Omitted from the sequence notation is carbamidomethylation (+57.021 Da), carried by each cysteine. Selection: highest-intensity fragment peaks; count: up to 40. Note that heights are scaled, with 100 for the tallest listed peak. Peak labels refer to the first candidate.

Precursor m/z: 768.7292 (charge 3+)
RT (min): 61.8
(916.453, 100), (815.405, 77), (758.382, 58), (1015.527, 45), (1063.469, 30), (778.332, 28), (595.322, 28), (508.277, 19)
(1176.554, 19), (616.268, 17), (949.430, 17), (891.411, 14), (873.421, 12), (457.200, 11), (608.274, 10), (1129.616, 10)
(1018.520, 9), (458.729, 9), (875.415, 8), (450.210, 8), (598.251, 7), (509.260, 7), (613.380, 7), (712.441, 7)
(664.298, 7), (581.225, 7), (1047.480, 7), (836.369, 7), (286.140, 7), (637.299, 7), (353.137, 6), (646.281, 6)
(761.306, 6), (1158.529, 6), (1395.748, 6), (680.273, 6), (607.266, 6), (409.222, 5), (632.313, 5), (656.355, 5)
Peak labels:
y3 +FSR 409.222
y5 +SV 595.322
y6 +Y 758.382
y7 +G 815.405
y8 +T 916.453
y8 2+ 458.729
y9 +V 1015.527
b4 457.200
b7 +SAY 778.332
b8 +L 891.411
b10 +GD 1063.469
b11 +L 1176.554
y8-NH3 2+ 450.210
y13-H2O 1395.748
b6-NH3 598.251
b7-NH3 761.306
b8-H2O 873.421
b11-H2O 1158.529
int LGD 286.140
Top hit: NINDSAYLGDLLVTGYSVFSR
Match probability: 99%
Competing matches: none
PTMs: none
Formula: C103H158N26O34
Monoisotopic mass: 2303.1434 Da
Matched intensity: 73%
Backbone bonds with an ion: 11 of 20
Measured neutral mass: 2303.166 Da

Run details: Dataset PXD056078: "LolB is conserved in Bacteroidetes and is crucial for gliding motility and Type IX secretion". The sample material stems from Flavobacterium johnsoniae. The peptides result from digestion with trypsin. Note that the instrument was timsTOF Pro.